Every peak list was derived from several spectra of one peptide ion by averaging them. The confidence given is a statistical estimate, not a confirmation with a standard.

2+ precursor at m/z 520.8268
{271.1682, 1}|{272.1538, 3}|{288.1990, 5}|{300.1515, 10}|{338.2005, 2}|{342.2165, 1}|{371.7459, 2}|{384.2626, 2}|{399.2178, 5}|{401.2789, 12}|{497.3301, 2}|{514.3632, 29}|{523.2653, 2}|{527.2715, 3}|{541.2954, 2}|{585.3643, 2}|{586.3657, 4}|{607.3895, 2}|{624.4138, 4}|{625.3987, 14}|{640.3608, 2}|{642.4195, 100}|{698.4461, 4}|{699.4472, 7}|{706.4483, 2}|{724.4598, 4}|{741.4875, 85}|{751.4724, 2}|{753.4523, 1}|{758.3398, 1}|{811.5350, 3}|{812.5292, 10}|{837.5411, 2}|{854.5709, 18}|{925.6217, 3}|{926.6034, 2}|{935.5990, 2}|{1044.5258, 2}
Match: DALVQIILR (prob. 99%)
Elemental formula: C47H85N13O13; Explained intensity: 82%; Bond coverage: 6 of 8; Residues the ladder does not order: D1-A2, L8-R9
Matched peaks:
- 288.1990: y2 +LR
- 401.2789: y3 +I
- 514.3632: y4 +I
- 642.4195: y5 +Q
- 741.4875: y6 +V
- 854.5709: y7 +L
- 300.1515: b3 +DAL
- 399.2178: b4 +V
- 527.2715: b5 +Q
- 640.3608: b6 +I
- 625.3987: y5-NH3
- 724.4598: y6-NH3
- 837.5411: y7-NH3
- 272.1538: a3

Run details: The biological source of the sample is Zea mays. Peptides were fragmented with CID.